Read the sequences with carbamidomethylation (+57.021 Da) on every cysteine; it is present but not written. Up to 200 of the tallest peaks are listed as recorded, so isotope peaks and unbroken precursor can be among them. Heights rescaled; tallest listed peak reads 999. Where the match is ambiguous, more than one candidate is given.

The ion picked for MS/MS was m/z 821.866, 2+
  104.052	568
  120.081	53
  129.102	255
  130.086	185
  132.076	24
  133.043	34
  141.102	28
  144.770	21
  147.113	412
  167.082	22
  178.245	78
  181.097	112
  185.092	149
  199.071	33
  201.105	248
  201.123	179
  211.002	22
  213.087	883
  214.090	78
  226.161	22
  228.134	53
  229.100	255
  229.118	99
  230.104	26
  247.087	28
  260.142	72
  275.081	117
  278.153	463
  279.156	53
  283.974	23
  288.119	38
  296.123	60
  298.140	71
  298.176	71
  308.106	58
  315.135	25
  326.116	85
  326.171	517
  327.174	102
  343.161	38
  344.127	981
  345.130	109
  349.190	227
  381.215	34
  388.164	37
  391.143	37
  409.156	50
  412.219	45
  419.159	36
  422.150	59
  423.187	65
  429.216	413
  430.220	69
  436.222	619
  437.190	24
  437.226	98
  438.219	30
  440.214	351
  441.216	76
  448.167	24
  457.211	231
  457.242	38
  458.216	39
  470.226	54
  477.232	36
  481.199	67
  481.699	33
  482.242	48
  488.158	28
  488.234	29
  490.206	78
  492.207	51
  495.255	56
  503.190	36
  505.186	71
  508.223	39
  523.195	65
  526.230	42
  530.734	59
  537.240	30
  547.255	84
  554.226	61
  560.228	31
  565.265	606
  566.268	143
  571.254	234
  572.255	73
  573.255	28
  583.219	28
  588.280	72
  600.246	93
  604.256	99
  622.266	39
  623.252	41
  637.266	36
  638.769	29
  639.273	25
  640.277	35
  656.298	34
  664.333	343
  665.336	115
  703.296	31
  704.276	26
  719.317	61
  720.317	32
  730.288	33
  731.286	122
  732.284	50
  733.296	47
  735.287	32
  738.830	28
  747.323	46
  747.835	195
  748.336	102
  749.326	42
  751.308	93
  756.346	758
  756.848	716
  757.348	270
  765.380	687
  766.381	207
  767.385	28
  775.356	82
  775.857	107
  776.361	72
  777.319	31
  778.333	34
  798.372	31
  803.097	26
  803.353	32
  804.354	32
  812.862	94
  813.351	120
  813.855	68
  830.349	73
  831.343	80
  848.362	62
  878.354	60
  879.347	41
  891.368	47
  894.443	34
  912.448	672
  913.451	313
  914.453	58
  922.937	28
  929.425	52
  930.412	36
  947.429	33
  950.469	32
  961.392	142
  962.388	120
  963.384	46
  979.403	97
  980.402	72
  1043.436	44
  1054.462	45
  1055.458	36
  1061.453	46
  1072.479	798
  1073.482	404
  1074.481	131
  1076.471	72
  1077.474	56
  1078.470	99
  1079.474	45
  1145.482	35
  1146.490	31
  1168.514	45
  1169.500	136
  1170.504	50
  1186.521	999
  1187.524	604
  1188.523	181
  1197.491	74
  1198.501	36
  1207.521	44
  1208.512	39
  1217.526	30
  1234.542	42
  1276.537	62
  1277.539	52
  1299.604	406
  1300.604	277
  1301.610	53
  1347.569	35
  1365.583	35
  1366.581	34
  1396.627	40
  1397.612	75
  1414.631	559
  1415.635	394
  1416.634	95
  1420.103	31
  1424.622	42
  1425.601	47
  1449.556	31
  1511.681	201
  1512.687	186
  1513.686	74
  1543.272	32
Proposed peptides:
- MPDLNCFTVESAMK [99%]
Modifications: only the fixed ones; Elemental formula: C69H111N17O23S3; Monoisotopic mass: 1641.7201 Da; Explained intensity: 84%; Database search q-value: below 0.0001; Protein match: Large ribosomal subunit protein uL11 (rplK, A0A0H5B2V0); Protein positions: 113-126; Species: Prevotella intermedia; Stretches of unproven order: none
Ion assignments:
104.05 imm M
120.08 imm F
129.10 y1-H2O
130.09 y1-NH3
133.04 imm C(cam)
147.11 y1
185.09 internal PD-CO
201.11 a2
201.12 internal TV
213.09 internal PD
214.09 internal PD 13C
228.13 internal LN
229.10 b2
229.12 internal DL
230.10 b2 13C
247.09 internal NC-CO
260.14 y2-H2O
275.08 internal NC
278.15 y2
279.16 y2 13C
288.12 internal ESA
308.11 internal CF
326.12 b3-H2O
326.17 internal PDL
327.17 internal PDL 13C
343.16 internal DLN
344.13 b3
345.13 b3 13C
349.19 y3
388.16 internal LNC
391.14 internal CFT-H2O
409.16 internal CFT
419.16 internal ESAM
422.15 internal NCF
429.22 a4
430.22 a4 13C
436.22 y4
437.23 y4 13C
440.21 internal PDLN
441.22 internal PDLN 13C
457.21 b4
458.22 b4 13C
477.23 internal FTVE
503.19 internal DLNC
508.22 internal CFTV
523.20 internal NCFT
547.26 y5-H2O
554.23 b5-NH3
565.27 y5
566.27 y5 13C
571.25 b5
572.26 b5 13C
573.26 b5 13C2
600.25 internal PDLNC
664.33 y6
665.34 y6 13C
731.29 b6
732.28 b6 13C
747.84 y13-NH3++
748.34 y13-NH3++ 13C
756.35 y13++
756.85 y13++ 13C
757.35 y13++ 13C2
765.38 y7
766.38 y7 13C
767.39 y7 13C2
812.86 p-H2O++
813.35 p-NH3++
813.86 p-NH3++ 13C
878.35 b7
894.44 y8-H2O
912.45 y8
913.45 y8 13C
914.45 y8 13C2
961.39 b8-H2O
962.39 b8-H2O 13C
963.38 b8-H2O 13C2
979.40 b8
980.40 b8 13C
1054.46 y9-H2O
1055.46 y9-H2O 13C
1072.48 y9
1073.48 y9 13C
1074.48 y9 13C2
1078.47 b9
1079.47 b9 13C
1168.51 y10-H2O
1169.50 y10-NH3
1170.50 y10-NH3 13C
1186.52 y10
1187.52 y10 13C
1188.52 y10 13C2
1207.52 b10
1276.54 b11-H2O
1277.54 b11-H2O 13C
1299.60 y11
1300.60 y11 13C
1301.61 y11 13C2
1347.57 b12-H2O
1365.58 b12
1366.58 b12 13C
1396.63 y12-H2O
1397.61 y12-NH3
1414.63 y12
1415.64 y12 13C
1416.63 y12 13C2
1511.68 y13
1512.69 y13 13C
1513.69 y13 13C2

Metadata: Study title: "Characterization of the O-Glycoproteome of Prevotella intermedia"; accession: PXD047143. The sample analysed here came from Prevotella intermedia ATCC 25611 = DSM 20706. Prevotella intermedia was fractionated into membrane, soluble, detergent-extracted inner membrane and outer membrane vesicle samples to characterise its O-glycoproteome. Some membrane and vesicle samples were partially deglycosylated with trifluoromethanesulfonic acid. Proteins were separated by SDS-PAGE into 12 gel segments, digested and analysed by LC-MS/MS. Experimental condition: strain: ATCC 25611. Proteolytic enzyme: trypsin. Measurements were performed with Orbitrap Fusion Lumos as the instrument.